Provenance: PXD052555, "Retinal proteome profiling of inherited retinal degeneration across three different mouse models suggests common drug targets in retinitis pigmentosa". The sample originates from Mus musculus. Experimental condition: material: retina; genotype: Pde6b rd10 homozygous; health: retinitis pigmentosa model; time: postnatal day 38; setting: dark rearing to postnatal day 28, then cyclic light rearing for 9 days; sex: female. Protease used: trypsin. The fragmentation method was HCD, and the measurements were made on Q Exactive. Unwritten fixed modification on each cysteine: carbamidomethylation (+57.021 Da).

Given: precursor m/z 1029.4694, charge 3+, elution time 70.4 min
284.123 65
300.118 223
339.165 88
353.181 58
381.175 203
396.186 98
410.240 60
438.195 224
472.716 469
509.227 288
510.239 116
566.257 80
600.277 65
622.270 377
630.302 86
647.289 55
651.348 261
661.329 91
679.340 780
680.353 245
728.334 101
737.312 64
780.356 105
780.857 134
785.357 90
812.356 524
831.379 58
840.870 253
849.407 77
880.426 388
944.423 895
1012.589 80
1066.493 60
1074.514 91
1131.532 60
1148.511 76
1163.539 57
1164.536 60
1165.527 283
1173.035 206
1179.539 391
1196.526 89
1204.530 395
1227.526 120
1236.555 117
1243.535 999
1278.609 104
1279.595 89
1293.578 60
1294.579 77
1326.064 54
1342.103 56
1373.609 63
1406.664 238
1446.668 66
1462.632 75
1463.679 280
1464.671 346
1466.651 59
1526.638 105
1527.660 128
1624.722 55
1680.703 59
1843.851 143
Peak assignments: 630.302 y6, 831.379 y9 +GGS, 944.423 y10 +P[Oxidation], 472.716 y10++, 1243.535 y13 +P[Oxidation]GE, 622.270 y13++, 1526.638 y16 +PGE, 812.356 y17++ +P, 840.870 y18++ +G, 1204.530 y25++, 1373.609 y29++, 679.340 b8, 849.407 b10 +P[Oxidation]G, 1074.514 b12 +PQ, 1131.532 b13 +G, 1278.609 b14 +F, 1406.664 b15 +Q, 1463.679 b16 +G, 1843.851 b20, 880.426 y10-CH4SO, 1066.493 y12-CH4SO, 1179.539 y13-CH4SO, 780.356 y17-CH4SO++, 661.329 b8-H2O, 1446.668 b16-NH3, 651.348 a8, 284.123 int. PGE, 300.118 int. GEP[Oxidation], 339.165 int. PP[Oxidation]GA, 381.175 int. P[Oxidation]GPP[Oxidation], 396.186 int. P[Oxidation]GPQ, 438.195 int. P[Oxidation]GPP[Oxidation]G, 600.277 int. P[Oxidation]GPQGF, 780.857 y17-CH4SO++ 13C, 1464.671 b16 13C
Interpretation: GLP[Oxidation]GPP[Oxidation]GAP[Oxidation]GPQGFQGPPGEP[Oxidation]GEP[Oxidation]GGSGPM[Oxidation]GPR (very low)